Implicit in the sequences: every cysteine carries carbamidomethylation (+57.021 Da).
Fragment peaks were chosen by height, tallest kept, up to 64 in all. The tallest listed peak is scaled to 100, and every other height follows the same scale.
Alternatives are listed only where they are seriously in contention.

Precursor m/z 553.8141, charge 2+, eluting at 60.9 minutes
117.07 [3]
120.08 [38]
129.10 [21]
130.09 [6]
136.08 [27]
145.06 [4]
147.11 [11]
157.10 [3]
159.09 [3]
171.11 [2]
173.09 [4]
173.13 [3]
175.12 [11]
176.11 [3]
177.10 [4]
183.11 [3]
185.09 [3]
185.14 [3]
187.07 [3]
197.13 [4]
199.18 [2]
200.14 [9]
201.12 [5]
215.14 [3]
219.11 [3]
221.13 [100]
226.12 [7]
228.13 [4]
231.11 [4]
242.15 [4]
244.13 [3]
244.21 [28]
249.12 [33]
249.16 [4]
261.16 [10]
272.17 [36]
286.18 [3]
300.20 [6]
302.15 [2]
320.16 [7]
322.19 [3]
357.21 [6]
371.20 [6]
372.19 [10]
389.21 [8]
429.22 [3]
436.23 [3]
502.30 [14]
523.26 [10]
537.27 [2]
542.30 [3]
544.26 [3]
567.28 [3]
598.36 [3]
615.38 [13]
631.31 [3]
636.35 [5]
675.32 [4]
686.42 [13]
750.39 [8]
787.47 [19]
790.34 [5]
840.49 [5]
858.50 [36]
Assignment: TFATALLQNK (0.99)
Formula: C50H83N13O15
Monoisotopic mass: 1105.6132 Da
Matched intensity: 62%
Bond coverage: 8 of 9
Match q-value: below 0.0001
Taxon: Entamoeba histolytica
Order not shown by the fragments: T1-F2
Interpreted peaks:
117.07 [3] <?>
120.08 [38] <imm(F)>
129.10 [21] <y1-H2O>
130.09 [6] <y1-NH3>
136.08 [27] <?>
145.06 [4] <?>
147.11 [11] <y1>
157.10 [3] <?>
159.09 [3] <?>
171.11 [2] <?>
173.09 [4] <int. AT>
173.13 [3] <?>
175.12 [11] <?>
176.11 [3] <?>
177.10 [4] <?>
183.11 [3] <?>
185.09 [3] <?>
185.14 [3] <?>
187.07 [3] <?>
197.13 [4] <?>
199.18 [2] <?>
200.14 [9] <?>
201.12 [5] <?>
215.14 [3] <?>
219.11 [3] <int. FA>
221.13 [100] <a2>
226.12 [7] <?>
228.13 [4] <?>
231.11 [4] <b2-H2O>
242.15 [4] <int. LQ>
244.13 [3] <y2-NH3>
244.21 [28] <?>
249.12 [33] <b2>
249.16 [4] <?>
261.16 [10] <y2>
272.17 [36] <?>
286.18 [3] <int. TAL>
300.20 [6] <?>
302.15 [2] <b3-H2O>
320.16 [7] <b3>
322.19 [3] <?>
357.21 [6] <int. ATAL>
371.20 [6] <y3-H2O>
372.19 [10] <y3-NH3>
389.21 [8] <y3>
429.22 [3] <?>
436.23 [3] <?>
502.30 [14] <y4>
523.26 [10] <?>
537.27 [2] <?>
542.30 [3] <?>
544.26 [3] <?>
567.28 [3] <?>
598.36 [3] <y5-NH3>
615.38 [13] <y5>
631.31 [3] <?>
636.35 [5] <?>
675.32 [4] <?>
686.42 [13] <y6>
750.39 [8] <?>
787.47 [19] <y7>
790.34 [5] <?>
840.49 [5] <y8-H2O>
858.50 [36] <y8>

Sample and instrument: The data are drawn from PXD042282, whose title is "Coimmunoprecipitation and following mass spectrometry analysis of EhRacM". The biological material was derived from Entamoeba histolytica HM-1:IMSS. Experimental condition: strain: HM-1:IMSS; material: trophozoites; genotype: HA-EhRacM overexpression; treatment: DSP crosslinking; medium: BIS medium; extract: anti-HA co-immunoprecipitation eluate. The enzyme used for digestion was trypsin. The peptides were measured on Orbitrap Fusion Lumos.